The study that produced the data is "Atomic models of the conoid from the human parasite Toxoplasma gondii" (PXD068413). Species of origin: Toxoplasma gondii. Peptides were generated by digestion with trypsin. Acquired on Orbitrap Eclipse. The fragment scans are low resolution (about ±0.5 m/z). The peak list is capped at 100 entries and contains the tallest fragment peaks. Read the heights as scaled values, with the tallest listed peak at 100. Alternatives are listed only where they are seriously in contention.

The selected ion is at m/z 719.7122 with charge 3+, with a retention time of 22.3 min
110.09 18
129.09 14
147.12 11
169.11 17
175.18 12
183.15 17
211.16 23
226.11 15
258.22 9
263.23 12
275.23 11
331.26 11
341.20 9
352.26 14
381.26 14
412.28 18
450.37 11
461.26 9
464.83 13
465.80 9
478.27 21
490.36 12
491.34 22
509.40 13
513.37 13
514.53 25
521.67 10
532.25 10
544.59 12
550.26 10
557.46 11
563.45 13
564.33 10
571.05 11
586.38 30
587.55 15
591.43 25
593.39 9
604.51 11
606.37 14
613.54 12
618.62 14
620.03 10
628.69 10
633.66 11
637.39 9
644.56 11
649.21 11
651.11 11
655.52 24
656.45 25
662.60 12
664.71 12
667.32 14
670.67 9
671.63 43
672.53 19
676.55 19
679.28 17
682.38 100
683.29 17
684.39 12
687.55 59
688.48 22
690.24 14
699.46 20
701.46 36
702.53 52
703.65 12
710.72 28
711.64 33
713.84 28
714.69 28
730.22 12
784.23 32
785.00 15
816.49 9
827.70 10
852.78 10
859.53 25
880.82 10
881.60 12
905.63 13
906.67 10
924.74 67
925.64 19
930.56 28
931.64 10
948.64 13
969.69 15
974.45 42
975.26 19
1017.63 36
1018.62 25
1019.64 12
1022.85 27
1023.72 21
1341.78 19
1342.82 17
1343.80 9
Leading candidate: LPVSGHPKPGAVSAC[+57.0215]LSSHQK
Confidence: confident
Mods: carbamidomethylation on C15
Precursor mass error: -0.6 ppm
Intensity explained: 39%
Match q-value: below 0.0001
From protein: Uncharacterized protein (TGME49_320030, A0A125YRH1)
Protein positions: 570-590
Taxon: Toxoplasma gondii
Neutral mass: 2156.115 Da
Residues the ladder does not order: S4-G5, P7-K8, P9-A11
Peak identities:
ion	m/z
imm H	110.09
y1	147.12
b2	211.16
y2-NH3	258.22
y2	275.23
y3	412.28
b11++	521.67
b12++	571.05
y5	586.38
y5 isotope	587.55
b6	591.43
y13++	671.63
y20+++	682.38
y6	699.46
precursor-H2O+++	713.84
b15++	730.22
y15++	784.23
b8	816.49
y16++	852.78
y7	859.53
y18++	924.74
y8	930.56
y8 isotope	931.64
y19++	974.45
y9	1017.63
y9 isotope	1018.62
y20++	1022.85
y13	1341.78
y13 isotope	1342.82